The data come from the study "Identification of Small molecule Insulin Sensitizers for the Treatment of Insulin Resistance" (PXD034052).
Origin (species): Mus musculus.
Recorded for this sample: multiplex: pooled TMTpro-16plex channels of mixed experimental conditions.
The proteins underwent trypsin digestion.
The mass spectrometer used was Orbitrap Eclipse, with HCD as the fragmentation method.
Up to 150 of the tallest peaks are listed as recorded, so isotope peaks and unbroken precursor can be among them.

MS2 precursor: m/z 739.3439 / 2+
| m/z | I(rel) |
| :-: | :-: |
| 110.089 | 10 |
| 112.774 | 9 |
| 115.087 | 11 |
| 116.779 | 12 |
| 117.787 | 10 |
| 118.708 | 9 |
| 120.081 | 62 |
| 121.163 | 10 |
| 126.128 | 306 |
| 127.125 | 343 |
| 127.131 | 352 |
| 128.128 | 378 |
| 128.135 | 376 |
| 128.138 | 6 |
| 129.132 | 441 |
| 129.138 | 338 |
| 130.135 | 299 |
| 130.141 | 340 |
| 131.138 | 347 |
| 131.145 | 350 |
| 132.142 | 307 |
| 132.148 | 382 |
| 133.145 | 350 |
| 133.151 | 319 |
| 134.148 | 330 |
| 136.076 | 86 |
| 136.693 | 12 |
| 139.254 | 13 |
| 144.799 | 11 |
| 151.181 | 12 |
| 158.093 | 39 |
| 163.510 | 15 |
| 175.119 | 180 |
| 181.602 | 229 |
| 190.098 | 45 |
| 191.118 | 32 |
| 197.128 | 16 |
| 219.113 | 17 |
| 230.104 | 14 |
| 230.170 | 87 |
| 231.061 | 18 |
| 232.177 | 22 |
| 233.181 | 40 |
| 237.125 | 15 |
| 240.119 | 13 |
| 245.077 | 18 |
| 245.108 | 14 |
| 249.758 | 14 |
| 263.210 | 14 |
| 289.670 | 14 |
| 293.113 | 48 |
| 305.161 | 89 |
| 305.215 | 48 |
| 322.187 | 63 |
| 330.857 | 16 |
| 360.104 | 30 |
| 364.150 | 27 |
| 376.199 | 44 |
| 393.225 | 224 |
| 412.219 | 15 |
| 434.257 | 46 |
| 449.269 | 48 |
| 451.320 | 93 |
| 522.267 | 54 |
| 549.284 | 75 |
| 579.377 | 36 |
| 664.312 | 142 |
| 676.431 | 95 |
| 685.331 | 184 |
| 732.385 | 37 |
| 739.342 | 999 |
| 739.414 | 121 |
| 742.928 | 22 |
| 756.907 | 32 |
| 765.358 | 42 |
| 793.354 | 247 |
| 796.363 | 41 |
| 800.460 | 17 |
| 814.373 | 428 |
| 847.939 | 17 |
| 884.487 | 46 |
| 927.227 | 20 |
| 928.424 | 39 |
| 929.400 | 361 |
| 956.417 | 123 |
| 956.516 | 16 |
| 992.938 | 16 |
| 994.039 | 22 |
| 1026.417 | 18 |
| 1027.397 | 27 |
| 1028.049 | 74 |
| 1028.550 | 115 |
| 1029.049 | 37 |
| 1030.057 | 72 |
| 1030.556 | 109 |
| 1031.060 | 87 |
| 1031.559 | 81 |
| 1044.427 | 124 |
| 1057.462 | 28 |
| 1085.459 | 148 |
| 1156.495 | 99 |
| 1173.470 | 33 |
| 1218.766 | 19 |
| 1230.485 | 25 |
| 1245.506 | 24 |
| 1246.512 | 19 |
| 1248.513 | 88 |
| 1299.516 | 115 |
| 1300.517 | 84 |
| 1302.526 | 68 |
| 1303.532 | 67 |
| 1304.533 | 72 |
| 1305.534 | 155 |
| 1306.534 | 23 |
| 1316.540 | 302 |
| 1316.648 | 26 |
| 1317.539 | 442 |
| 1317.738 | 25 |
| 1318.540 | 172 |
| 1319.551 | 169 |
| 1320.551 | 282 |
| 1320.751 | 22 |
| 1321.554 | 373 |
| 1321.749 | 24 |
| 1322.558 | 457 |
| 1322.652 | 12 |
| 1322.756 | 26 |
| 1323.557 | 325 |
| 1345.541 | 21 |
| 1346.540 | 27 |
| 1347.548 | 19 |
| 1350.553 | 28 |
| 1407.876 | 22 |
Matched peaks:
- prec^2+, 739.342
- reporter ion, 129.132
- y6, 814.373
- reporter ion, 132.148
- reporter ion, 128.128
- reporter ion, 128.135
- y7, 929.400
- reporter ion, 127.131
- reporter ion, 133.145
- reporter ion, 131.145
- reporter ion, 131.138
- reporter ion, 127.125
- reporter ion, 130.141
- reporter ion, 129.138
- reporter ion, 134.148
- reporter ion, 133.151
- reporter ion, 132.142
- reporter ion, 126.128
- reporter ion, 130.135
- b4, 793.354
- y3, 393.225
- y5, 685.331
- y1, 175.119
- b6, 1085.459
- b3, 664.312
- y8, 1044.427
- b5, 956.417
- b7, 1156.495
- y2-NH3, 305.161
- Y immonium, 136.076
- b2, 549.284
- y2, 322.187
- F immonium, 120.081
- y4, 522.267
- tag ion, 305.215
- b1, 434.257
- y3-NH3, 376.199
- a4, 765.358
- y6-H2O, 796.363
- a5, 928.424
- y1-NH3, 158.093
- DDE internal, 360.104
- a6, 1057.462
- y8-NH3, 1027.397
- YEA internal, 364.150
- y8-H2O, 1026.417
- reporter ion, 128.138
ID: (tmtpro)-EDDEYEAFR, 0.99
PTMs: a TMTpro tag on the N-terminus; Chemical formula: C58[13C]7H93N13[15N]2O24; Calculated monoisotopic mass: 1476.6693 Da; Precursor mass error: +2.6 ppm; Explained intensity: 63%; Protein match: SURP and G-patch domain-containing protein 1 (Sugp1, Q8CH02); Protein positions: 613-621; Organism: Mus musculus; Precursor neutral mass: 1476.673 Da